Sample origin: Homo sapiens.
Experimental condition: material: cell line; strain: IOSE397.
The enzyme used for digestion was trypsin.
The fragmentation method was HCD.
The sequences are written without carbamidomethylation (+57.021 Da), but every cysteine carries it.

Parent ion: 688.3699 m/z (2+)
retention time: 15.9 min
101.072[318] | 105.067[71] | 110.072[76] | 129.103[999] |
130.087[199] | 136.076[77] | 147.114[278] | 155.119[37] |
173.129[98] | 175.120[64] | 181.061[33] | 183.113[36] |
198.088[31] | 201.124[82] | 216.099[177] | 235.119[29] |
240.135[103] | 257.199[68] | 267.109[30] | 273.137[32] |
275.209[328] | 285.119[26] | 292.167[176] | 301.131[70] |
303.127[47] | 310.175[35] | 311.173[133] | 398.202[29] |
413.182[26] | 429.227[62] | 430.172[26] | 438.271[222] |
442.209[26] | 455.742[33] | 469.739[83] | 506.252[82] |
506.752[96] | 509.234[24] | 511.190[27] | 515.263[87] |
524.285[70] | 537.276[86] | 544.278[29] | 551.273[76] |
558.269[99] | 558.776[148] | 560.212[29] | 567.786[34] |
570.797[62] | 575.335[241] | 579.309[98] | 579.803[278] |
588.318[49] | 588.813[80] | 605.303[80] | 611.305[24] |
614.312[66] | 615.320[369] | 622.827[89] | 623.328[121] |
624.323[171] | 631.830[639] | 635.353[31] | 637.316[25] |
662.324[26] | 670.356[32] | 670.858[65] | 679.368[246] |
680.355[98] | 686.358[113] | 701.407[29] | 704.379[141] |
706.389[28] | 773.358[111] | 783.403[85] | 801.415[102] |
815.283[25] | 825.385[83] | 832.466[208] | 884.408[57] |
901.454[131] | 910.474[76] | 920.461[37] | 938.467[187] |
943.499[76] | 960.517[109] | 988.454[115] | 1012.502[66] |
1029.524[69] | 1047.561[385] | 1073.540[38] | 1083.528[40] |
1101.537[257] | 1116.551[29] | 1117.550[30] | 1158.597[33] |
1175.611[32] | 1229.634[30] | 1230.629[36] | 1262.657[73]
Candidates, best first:
#1 ISQSQKEHYKK | 0.90
PTMs: none | Calculated monoisotopic mass: 1374.7256 Da | Mass error: -0.2 ppm | Backbone bonds with an ion: 10 of 10 | Organism: Homo sapiens
Marked peaks: 101.072 = Q immonium, 110.072 = H immonium, 129.103 = y1-H2O, 130.087 = y1-NH3, 136.076 = Y immonium, 147.114 = y1, 173.129 = a2, 183.113 = b2-H2O, 198.088 = internal SQ-H2O, 201.124 = b2, 216.099 = internal SQ, 257.199 = y2-H2O, 267.109 = internal EH, 273.137 = internal HY-CO, 275.209 = y2, 292.167 = internal YK, 301.131 = internal HY, 311.173 = b3-H2O, 398.202 = b4-H2O, 429.227 = internal HYK, 430.172 = internal EHY, 438.271 = y3, 469.739 = b8²⁺, 524.285 = y8²⁺, 544.278 = b5, 551.273 = b9²⁺, 558.269 = internal KEHY, 575.335 = y4, 579.309 = y9-H2O²⁺, 579.803 = y9-NH3²⁺, 588.318 = y9²⁺, 615.320 = b10²⁺, 622.827 = y10-H2O²⁺, 623.328 = y10-H2O²⁺ M+1, 631.830 = y10²⁺, 679.368 = precursor-H2O²⁺, 686.358 = y5-H2O, 704.379 = y5, 783.403 = b7-H2O, 801.415 = b7, 832.466 = y6, 910.474 = a8, 920.461 = b8-H2O, 938.467 = b8, 943.499 = y7-NH3, 960.517 = y7, 1047.561 = y8, 1073.540 = a9, 1083.528 = b9-H2O, 1101.537 = b9, 1158.597 = y9-NH3, 1175.611 = y9, 1229.634 = b10, 1230.629 = b10 M+1, 1262.657 = y10